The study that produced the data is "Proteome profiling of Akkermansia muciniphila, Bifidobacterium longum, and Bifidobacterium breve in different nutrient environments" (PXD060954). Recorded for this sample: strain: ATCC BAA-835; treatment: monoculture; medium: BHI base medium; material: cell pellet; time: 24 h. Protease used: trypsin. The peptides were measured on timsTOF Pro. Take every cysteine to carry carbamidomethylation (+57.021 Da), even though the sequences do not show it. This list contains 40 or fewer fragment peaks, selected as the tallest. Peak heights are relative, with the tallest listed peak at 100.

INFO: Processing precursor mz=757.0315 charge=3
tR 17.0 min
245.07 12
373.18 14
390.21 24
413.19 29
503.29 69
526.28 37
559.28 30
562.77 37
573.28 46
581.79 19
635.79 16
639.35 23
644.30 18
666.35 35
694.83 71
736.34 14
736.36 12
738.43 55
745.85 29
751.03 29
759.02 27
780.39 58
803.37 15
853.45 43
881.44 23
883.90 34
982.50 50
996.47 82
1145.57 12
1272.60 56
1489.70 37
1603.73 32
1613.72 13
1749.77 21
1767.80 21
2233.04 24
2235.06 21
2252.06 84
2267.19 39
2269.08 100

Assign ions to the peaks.
* 390.21 = y3 +QSR
* 503.29 = y4 +L
* 666.35 = y5 +Y
* 780.39 = y6 +N
* 881.44 = y7 +T
* 996.47 = y8 +D
* 562.77 = y9^2 +Q
* 644.30 = y10^2 +Y
* 413.19 = b3 +FQH
* 526.28 = b4 +I
* 639.35 = b5 +L
* 738.43 = b6 +V
* 853.45 = b7 +D
* 982.50 = b8 +E
* 1145.57 = b9 +Y
* 573.28 = b9^2
* 694.83 = b11^2 +QD
* 1489.70 = b12 +T
* 1603.73 = b13 +N
* 883.90 = b14^2 +Y
* 373.18 = y3-17
* 635.79 = y10-17^2
* 1613.72 = y13-17
* 736.34 = b12-18^2
* 1749.77 = b14-17
* 751.03 = prec-18^3
* 2269.08 = prec

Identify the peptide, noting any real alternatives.
FQHILVDEYQDTNYLQSR
Certainty: 99%

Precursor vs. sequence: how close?
Expected m/z 757.0343; deviation -3.7 ppm.

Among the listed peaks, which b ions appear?
b3, b4, b5, b6, b7, b8, b9, b11, b12, b13 and b14.

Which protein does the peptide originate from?
DNA 3'-5' helicase (Amuc_0683, B2UPY5), residues 236 to 253.

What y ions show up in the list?
y3, y4, y5, y6, y7, y8, y9 and y10.